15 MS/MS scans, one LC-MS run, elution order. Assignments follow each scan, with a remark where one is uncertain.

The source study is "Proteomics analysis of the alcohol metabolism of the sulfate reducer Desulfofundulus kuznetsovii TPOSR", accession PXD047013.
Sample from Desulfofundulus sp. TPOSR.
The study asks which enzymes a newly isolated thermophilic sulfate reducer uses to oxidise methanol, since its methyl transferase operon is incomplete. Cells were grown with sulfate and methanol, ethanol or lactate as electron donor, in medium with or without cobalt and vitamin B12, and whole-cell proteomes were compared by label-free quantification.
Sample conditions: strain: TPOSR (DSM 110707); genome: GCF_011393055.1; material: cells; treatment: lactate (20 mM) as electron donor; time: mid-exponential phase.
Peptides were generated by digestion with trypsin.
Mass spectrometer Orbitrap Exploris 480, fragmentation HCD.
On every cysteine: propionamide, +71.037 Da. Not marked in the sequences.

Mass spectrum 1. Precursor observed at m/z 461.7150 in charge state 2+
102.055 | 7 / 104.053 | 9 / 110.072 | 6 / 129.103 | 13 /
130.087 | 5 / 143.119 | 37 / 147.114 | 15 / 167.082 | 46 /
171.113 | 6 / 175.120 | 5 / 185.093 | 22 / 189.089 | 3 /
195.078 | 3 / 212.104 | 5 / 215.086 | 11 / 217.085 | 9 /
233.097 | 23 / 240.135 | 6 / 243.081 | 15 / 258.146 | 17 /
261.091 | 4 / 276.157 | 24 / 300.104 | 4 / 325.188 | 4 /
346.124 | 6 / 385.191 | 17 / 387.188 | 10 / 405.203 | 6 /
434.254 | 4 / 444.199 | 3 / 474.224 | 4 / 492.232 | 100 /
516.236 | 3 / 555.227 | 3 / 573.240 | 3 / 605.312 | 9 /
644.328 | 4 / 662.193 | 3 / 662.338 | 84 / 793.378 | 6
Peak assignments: 492.232 = y4, 662.338 = y6, 143.119 = int. GI-CO, 276.157 = y2, 233.097 = a2, 258.146 = y2-H2O, 243.081 = b2-H2O, 147.114 = y1, 129.103 = y1-H2O, 387.188 = y3-H2O, 104.053 = immonium M, 605.312 = y5, 217.085 = int. SE, 102.055 = a1, 405.203 = y3, 171.113 = int. GI, 793.378 = y7, 346.124 = int. SEE, 130.087 = y1-NH3, 474.224 = y4-H2O, 261.091 = b2, 644.328 = y6-H2O, 300.104 = b3-H2O, 189.089 = int. SE-CO
Possible sequences:
1. EMGISEEK: firm
Formula: C37H63N9O16S
Backbone bonds with an ion: 7 of 7
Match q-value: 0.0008

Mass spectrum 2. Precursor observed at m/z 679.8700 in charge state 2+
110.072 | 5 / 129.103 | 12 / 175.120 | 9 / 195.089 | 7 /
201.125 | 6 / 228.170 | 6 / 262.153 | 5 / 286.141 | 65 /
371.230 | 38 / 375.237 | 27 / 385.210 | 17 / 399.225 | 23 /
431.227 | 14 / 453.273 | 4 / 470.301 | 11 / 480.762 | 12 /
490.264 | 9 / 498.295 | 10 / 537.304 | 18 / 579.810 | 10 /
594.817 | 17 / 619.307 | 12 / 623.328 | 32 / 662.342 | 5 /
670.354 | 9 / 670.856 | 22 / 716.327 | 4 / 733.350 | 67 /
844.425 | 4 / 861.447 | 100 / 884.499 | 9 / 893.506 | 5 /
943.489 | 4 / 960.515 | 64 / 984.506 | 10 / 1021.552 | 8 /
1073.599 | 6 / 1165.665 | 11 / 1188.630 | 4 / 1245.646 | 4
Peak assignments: 861.447 = y7, 733.350 = y6, 286.141 = b3, 960.515 = y8, 371.230 = a4, 623.328 = y11(2+), 375.237 = y3, 399.225 = b4, 537.304 = y9(2+), 385.210 = int. GDIV, 594.817 = y10(2+), 431.227 = y7(2+), 480.762 = y8(2+), 619.307 = y5, 470.301 = a5, 498.295 = b5, 984.506 = b9, 490.264 = y4, 175.120 = y1, 201.125 = int. LS, 228.170 = int. VK, 1073.599 = y9, 262.153 = y2, 1245.646 = y11, 844.425 = y7-NH3, 1188.630 = y10, 943.489 = y8-NH3, 716.327 = y6-NH3
Possible sequences:
1. LGDIVKNEDLSR: firm
Formula: C57H99N17O21
Backbone bonds with an ion: 11 of 11
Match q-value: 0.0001

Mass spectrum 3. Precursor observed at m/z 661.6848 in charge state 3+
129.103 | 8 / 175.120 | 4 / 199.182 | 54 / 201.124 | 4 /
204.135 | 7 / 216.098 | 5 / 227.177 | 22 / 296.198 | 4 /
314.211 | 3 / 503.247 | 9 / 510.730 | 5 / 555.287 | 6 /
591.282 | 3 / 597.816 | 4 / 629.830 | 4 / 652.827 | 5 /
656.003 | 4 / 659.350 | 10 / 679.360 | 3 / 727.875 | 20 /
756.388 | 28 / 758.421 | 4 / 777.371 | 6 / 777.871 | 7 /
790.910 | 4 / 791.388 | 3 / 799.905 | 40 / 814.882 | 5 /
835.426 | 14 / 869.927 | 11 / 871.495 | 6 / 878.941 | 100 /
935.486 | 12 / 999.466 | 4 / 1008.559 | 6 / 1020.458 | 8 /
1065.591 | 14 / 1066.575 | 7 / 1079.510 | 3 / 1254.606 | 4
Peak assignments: 878.941 = y17(2+), 199.182 = a2, 799.905 = y15(2+), 756.388 = y14(2+), 227.177 = b2, 727.875 = y13(2+), 835.426 = y16(2+), 1065.591 = y10, 935.486 = y18(2+), 869.927 = y17-H2O(2+), 659.350 = y6, 503.247 = y5, 129.103 = y1-H2O, 204.135 = y2, 871.495 = y8, 1008.559 = y9, 216.098 = int. ASG, 758.421 = y7, 201.124 = int. LS, 597.816 = y11(2+), 790.910 = y15-H2O(2+), 656.003 = p-NH3(3+), 296.198 = b3-H2O, 679.360 = y12(2+), 314.211 = b3, 791.388 = y15-NH3(2+)
Possible sequences:
1. ILSASGPYEGHLVRPSDGK: firm
Formula: C87H139N25O28
Backbone bonds with an ion: 15 of 18
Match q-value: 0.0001

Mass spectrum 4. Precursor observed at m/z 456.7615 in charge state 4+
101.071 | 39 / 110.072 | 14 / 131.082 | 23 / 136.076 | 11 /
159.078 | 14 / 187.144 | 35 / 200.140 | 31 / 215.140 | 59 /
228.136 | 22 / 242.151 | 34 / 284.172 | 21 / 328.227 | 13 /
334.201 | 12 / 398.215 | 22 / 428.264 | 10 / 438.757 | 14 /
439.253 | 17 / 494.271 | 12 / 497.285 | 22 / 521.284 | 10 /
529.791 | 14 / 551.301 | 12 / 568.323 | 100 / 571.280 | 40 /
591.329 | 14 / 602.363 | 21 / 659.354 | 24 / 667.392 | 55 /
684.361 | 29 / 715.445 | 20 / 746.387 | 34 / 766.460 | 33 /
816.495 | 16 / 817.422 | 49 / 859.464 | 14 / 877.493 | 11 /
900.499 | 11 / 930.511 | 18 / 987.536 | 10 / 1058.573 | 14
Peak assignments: 568.323 = y5, 667.392 = y6, 817.422 = b7, 101.071 = immonium Q, 242.151 = int. IQ, 766.460 = y7, 200.140 = int. QV-CO, 131.082 = a2, 398.215 = y3, 497.285 = y4, 228.136 = int. QV, 284.172 = y2, 930.511 = b8, 439.253 = y8-NH3(2+), 159.078 = b2, 1058.573 = b9, 110.072 = immonium H, 529.791 = b9(2+), 591.329 = b5, 334.201 = y6(2+), 551.301 = y5-NH3, 877.493 = y8-NH3, 136.076 = immonium Y, 428.264 = b4
Possible sequences:
1. ASLRYPEIQVVAVNHK: firm
Formula: C82H134N24O23
Backbone bonds with an ion: 11 of 15
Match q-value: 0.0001

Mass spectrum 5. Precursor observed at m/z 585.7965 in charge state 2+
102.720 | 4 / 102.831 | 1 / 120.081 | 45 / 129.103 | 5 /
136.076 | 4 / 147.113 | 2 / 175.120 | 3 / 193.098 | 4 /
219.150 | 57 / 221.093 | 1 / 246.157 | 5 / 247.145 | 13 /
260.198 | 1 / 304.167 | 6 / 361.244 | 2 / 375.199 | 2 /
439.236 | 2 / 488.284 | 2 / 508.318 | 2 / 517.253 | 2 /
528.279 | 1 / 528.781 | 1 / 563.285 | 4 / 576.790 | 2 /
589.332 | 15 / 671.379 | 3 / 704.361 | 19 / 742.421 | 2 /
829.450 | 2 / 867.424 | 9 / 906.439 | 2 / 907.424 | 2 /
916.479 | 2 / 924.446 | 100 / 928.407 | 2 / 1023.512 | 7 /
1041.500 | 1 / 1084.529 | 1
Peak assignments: 924.446 = y8, 219.150 = a2, 120.081 = immonium F, 704.361 = y6, 589.332 = y5, 247.145 = b2, 867.424 = y7, 1023.512 = y9, 304.167 = b3, 246.157 = y2, 136.076 = immonium Y, 193.098 = int. GY-CO, 175.120 = y1, 488.284 = y4, 375.199 = y3, 907.424 = b8-H2O, 906.439 = y8-H2O, 576.790 = p-H2O(2+), 221.093 = int. GY
Possible sequences:
1. FVGYDTLEAR: firm
Formula: C53H79N13O17
Backbone bonds with an ion: 9 of 9
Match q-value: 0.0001

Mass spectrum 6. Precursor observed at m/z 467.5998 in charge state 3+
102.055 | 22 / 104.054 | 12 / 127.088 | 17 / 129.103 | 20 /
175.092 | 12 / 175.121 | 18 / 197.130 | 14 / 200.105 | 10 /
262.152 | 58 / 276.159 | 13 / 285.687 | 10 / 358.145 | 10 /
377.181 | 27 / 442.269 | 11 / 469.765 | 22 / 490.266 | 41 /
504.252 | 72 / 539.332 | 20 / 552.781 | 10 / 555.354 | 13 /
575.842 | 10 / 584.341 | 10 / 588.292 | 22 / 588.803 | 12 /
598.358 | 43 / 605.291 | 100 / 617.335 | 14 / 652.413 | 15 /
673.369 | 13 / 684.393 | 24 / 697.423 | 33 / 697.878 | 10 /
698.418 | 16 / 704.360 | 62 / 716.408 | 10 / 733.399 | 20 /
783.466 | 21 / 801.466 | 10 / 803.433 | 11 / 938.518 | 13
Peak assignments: 605.291 = y5, 704.360 = y6, 262.152 = y2, 598.358 = b6, 490.266 = y4, 697.423 = b7, 377.181 = y3, 102.055 = immonium E, 175.121 = y1, 803.433 = y7
Possible sequences:
1. GKEGLLVVDLDSR: firm
Formula: C60H105N17O21
Backbone bonds with an ion: 7 of 12
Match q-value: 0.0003
Looks chimeric with: KIAELEVLPMEK [z=3] - 276.159 = y2, 442.269 = b4, 504.252 = y4, 555.354 = b5, 617.335 = y5, 684.393 = b6, 716.408 = y6, 783.466 = b7

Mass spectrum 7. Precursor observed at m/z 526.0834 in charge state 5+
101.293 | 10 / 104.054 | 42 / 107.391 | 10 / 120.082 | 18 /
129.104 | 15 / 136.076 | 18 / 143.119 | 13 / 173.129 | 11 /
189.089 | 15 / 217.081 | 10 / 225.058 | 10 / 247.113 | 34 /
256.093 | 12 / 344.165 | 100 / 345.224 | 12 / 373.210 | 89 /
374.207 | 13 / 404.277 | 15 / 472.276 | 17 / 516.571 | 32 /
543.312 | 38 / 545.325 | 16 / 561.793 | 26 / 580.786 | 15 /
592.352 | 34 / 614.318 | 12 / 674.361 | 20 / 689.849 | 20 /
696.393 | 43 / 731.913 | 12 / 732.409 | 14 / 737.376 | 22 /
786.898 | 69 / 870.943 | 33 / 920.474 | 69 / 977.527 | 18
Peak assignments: 373.210 = y3, 786.898 = b13(2+), 920.474 = b16(2+), 104.054 = immonium M, 543.312 = y5, 674.361 = y6, 136.076 = immonium Y, 120.082 = immonium F, 472.276 = y4, 129.104 = y1-H2O, 374.207 = int. YPL
Possible sequences:
1. VPFTDKHELRDAYPLGLMAVPEK: good
Formula: C120H188N30O34S
Backbone bonds with an ion: 6 of 22
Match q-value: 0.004

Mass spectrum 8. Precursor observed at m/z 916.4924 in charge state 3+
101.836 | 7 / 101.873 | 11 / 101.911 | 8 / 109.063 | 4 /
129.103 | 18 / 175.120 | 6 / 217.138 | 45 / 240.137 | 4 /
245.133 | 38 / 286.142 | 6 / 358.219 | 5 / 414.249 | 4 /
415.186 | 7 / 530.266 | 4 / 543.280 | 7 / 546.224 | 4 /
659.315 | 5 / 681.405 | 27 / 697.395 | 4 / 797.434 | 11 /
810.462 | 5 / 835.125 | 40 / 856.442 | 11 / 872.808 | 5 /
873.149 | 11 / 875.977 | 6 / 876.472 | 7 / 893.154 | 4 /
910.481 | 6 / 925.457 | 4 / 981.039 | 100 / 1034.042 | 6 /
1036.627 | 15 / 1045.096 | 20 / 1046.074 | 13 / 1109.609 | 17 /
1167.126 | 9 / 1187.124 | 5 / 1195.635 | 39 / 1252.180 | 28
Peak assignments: 981.039 = y18(2+), 217.138 = a2, 835.125 = y23(3+), 1195.635 = y22(2+), 245.133 = b2, 1252.180 = y23(2+), 681.405 = y7, 1045.096 = y19(2+), 1109.609 = y20(2+), 1036.627 = y10, 856.442 = b15(2+), 1167.126 = y21(2+), 876.472 = y16(2+)+i, 415.186 = int. IGDE, 1034.042 = b18(2+), 175.120 = y1, 910.481 = p-H2O(3+), 286.142 = int. IGD, 875.977 = y16(2+), 659.315 = b6, 358.219 = b3, 810.462 = y8, 1187.124 = y22-NH3(2+), 240.137 = int. PAA, 530.266 = b5, 414.249 = y4
Possible sequences:
1. MIIGDEKPITCRPADLLEPGLPAAR: firm
Formula: C120H203N33O36S2
Backbone bonds with an ion: 12 of 24
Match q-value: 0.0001

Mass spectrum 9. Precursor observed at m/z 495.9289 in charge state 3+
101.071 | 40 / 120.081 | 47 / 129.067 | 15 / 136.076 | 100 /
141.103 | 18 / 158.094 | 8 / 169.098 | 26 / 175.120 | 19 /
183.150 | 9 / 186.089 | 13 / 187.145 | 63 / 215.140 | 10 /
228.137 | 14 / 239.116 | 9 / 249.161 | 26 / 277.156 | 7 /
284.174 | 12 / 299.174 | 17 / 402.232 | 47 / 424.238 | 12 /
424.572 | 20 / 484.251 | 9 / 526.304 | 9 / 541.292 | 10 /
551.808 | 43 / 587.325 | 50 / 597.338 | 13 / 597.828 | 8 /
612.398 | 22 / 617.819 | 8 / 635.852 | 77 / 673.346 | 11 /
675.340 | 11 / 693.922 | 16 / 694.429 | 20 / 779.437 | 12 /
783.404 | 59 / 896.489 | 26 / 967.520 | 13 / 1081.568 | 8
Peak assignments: 136.076 = immonium Y, 783.404 = y7, 101.071 = a2, 896.489 = y8, 299.174 = y5(2+), 129.067 = b2, 597.338 = y5, 967.520 = y9, 284.174 = y2, 541.292 = y10(2+), 526.304 = y4, 597.828 = y11(2+), 1081.568 = y10
Possible sequences:
1. GAYLNALGEALEHK: firm
Formula: C66H104N18O21
Backbone bonds with an ion: 9 of 13
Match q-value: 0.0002

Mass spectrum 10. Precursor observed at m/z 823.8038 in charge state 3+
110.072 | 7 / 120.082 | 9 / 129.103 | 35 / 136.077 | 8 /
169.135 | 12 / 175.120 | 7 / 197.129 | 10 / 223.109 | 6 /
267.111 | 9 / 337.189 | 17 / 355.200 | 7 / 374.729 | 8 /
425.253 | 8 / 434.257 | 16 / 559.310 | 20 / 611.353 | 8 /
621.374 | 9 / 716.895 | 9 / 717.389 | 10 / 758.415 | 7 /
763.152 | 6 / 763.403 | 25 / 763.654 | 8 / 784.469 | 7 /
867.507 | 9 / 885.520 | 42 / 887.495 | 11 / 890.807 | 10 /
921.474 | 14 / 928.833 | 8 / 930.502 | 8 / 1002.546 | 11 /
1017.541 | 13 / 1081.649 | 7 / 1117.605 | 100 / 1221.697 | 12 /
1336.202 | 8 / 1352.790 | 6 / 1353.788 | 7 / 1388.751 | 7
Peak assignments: 1117.605 = y10, 885.520 = b9, 559.310 = y5, 434.257 = b9-H2O(2+), 921.474 = y8, 1221.697 = b13-H2O, 169.135 = int. PV-CO, 1002.546 = y9-H2O, 197.129 = int. PV, 867.507 = b9-H2O, 611.353 = b13-H2O(2+), 136.077 = immonium Y, 758.415 = y7, 1353.788 = b14+i, 1081.649 = b11, 784.469 = b8, 355.200 = int. TPVG, 175.120 = y1, 1388.751 = y13, 1352.790 = b14
Possible sequences:
1. RAVLAATTTPVGTLPVYQALAEAR: good
Formula: C110H185N31O33
Backbone bonds with an ion: 8 of 23
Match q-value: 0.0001

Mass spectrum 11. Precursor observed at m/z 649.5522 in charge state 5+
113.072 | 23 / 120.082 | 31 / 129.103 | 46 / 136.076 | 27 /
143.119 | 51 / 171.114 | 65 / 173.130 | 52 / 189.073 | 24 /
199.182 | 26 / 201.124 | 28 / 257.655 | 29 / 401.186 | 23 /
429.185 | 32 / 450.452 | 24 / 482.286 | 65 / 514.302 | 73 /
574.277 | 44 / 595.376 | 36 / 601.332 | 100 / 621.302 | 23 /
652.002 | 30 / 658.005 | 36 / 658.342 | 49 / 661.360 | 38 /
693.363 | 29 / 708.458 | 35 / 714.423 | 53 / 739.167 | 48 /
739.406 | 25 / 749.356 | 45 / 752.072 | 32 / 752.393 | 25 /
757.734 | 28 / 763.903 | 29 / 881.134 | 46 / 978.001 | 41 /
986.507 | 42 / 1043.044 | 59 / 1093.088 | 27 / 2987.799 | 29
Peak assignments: 601.332 = y5, 514.302 = y4, 1043.044 = b18(2+), 714.423 = y6, 173.130 = a2, 658.342 = b17(3+)+i, 986.507 = b17(2+), 978.001 = b17-NH3(2+), 658.005 = b17(3+), 257.655 = y4(2+), 201.124 = b2, 757.734 = b20(3+), 136.076 = immonium Y
Possible sequences:
1. SLKHMYAQIIDDERGITLVSASTLSPELR: good
Formula: C141H235N39O46S
Backbone bonds with an ion: 7 of 28
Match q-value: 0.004

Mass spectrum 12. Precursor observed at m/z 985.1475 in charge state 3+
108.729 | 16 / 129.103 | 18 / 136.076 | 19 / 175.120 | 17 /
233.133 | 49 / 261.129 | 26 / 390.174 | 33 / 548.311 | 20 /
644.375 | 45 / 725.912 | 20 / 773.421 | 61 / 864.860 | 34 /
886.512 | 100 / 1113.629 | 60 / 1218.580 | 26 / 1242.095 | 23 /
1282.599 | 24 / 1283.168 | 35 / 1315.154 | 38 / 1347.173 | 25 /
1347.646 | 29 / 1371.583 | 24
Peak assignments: 886.512 = y8, 773.421 = y7, 1113.629 = y10, 233.133 = a2, 644.375 = y6, 1315.154 = y23-CH4SO(2+), 390.174 = b3, 1218.580 = y21(2+), 261.129 = b2, 1347.173 = y23(2+), 1282.599 = y22(2+), 548.311 = y10-H2O(2+), 136.076 = immonium Y, 175.120 = y1
Possible sequences:
1. M[Oxidation]LEQEM[Oxidation]NNRYGAEEIQVLEGLEAVR: good
Formula: C123H201N35O45S2
Backbone bonds with an ion: 8 of 24
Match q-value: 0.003

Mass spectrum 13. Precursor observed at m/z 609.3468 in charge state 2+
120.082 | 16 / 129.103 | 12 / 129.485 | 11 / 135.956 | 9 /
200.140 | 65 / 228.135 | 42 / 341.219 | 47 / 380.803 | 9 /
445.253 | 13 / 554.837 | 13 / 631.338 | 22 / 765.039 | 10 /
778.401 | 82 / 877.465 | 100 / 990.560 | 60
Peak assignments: 877.465 = y7, 778.401 = y6, 200.140 = a2, 990.560 = y8, 341.219 = b3, 228.135 = b2, 631.338 = y5, 120.082 = immonium F, 445.253 = y4
Possible sequences:
1. NLLVFWQAAR: firm
Formula: C58H88N16O13
Backbone bonds with an ion: 5 of 9
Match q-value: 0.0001

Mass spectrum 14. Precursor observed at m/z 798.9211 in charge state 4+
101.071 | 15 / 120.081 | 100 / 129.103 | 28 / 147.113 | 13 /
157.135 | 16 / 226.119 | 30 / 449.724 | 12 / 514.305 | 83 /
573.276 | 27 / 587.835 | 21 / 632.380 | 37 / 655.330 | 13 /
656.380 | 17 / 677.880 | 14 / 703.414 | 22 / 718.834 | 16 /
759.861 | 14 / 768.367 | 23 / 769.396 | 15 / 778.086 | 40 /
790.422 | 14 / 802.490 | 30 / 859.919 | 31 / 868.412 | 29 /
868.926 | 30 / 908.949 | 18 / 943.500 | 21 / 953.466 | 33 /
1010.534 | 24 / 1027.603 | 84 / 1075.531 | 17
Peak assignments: 120.081 = immonium F, 1027.603 = y9, 514.305 = y9(2+), 632.380 = y5, 953.466 = b17(2+), 859.919 = b15-NH3(2+), 226.119 = int. PQ, 802.490 = y7, 868.412 = b15(2+), 129.103 = y1-H2O, 768.367 = b13(2+), 703.414 = y6, 587.835 = y10(2+), 908.949 = b16-H2O(2+), 718.834 = b12(2+), 101.071 = immonium Q, 759.861 = b13-NH3(2+), 147.113 = y1
Possible sequences:
1. KEAAPYM[Oxidation]QKEEDVISVALFPQVAPQFLK: tentative
2. KEAAPYM[Oxidation]QKEEDVLSVALFPQVAPQFLK: tentative
The I/L forms fit the peaks equally well.

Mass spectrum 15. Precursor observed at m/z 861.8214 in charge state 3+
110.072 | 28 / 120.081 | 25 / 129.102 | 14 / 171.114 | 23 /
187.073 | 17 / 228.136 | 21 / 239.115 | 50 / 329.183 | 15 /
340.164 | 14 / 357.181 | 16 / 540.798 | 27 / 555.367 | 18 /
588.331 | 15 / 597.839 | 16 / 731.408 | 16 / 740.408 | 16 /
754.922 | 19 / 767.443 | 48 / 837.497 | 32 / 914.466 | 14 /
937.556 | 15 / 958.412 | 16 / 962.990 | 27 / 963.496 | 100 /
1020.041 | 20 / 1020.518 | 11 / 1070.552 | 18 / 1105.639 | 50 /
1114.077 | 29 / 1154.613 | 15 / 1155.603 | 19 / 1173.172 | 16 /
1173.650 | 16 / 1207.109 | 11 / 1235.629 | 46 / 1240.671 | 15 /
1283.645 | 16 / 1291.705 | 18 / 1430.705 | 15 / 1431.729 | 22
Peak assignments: 1105.639 = y11, 239.115 = b2, 767.443 = y7, 110.072 = immonium H, 540.798 = b9(2+), 1291.705 = y13, 555.367 = y5, 1173.172 = y22(2+), 937.556 = y9, 588.331 = b10-H2O(2+), 340.164 = b3
Possible sequences:
1. THTLITLYHLVADPAGLPDLPAVR: good
Formula: C119H191N31O33
Backbone bonds with an ion: 8 of 23
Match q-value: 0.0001